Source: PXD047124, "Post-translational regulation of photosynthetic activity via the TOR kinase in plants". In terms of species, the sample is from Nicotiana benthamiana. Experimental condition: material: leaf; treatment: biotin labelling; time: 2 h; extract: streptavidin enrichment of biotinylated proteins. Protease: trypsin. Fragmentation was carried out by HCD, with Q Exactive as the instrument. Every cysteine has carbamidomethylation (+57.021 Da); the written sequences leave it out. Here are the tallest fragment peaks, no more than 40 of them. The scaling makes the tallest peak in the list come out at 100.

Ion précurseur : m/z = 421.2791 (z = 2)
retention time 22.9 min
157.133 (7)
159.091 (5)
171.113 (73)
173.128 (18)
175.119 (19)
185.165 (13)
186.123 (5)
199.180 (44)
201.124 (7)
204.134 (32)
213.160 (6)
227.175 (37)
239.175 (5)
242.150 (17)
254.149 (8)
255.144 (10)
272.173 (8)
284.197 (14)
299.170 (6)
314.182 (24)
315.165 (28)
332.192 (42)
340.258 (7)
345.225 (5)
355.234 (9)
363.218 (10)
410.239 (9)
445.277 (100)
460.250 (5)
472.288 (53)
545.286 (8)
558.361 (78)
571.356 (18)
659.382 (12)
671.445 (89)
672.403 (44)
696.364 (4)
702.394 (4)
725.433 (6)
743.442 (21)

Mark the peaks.
171.113 is b2 | 185.165 is int VI-CO | 186.123 is y2-H2O | 199.180 is int II-CO | 204.134 is y2 | 213.160 is int VI | 227.175 is int II | 242.150 is int LQ | 284.197 is b3 | 299.170 is int LQG | 314.182 is y3-H2O | 315.165 is y3-NH3 | 332.192 is y3 | 340.258 is int IIL | 355.234 is int ILQ | 445.277 is y4 | 558.361 is y5 | 671.445 is y6

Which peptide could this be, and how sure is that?
* AVIILQGK | 98%